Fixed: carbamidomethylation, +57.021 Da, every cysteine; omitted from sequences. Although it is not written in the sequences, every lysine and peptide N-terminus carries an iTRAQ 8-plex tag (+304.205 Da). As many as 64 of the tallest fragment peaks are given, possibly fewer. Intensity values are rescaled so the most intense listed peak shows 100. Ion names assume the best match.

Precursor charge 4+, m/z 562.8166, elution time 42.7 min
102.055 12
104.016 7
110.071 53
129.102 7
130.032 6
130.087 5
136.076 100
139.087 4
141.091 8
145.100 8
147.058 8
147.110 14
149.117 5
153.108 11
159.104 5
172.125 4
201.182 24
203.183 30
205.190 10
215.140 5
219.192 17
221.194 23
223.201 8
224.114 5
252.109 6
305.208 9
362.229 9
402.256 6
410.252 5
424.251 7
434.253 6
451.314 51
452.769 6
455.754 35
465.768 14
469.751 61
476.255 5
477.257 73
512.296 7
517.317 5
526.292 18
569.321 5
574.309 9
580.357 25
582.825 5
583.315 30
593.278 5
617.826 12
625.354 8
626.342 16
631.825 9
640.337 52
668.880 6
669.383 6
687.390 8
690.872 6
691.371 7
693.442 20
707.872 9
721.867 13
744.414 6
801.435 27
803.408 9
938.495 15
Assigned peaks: 136.076 imm(Y), 477.257 b2, 469.751 b7++, 110.071 imm(H), 640.337 b10++, 451.314 y1, 583.315 b9++, 801.435 b6, 580.357 y2, 693.442 y3, 526.292 b8++, 938.495 b7, 721.867 b11++, 102.055 imm(E), 631.825 b10-NH3++, 574.309 b3, 305.208 whole tag, 362.229 b1, 687.390 b4, 669.383 b4-H2O, 744.414 b5, 252.109 GGH internal
Proposed peptide: GDPIGGHINNYLLEK [0.99]
Molecular formula: C87[13C]14H162N26[15N]2O29
Calculated mass: 2247.2473 Da
Precursor error: -4.4 ppm
Explained intensity: 61%
Cleavages seen: 14 of 14
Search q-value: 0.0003
Observed mass: 2247.237 Da
Residues the ladder does not order: none

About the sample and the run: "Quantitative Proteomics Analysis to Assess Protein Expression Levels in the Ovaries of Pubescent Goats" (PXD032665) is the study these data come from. organism=Capra hircus. For digestion, trypsin was used. The spectra were recorded on Q Exactive HF.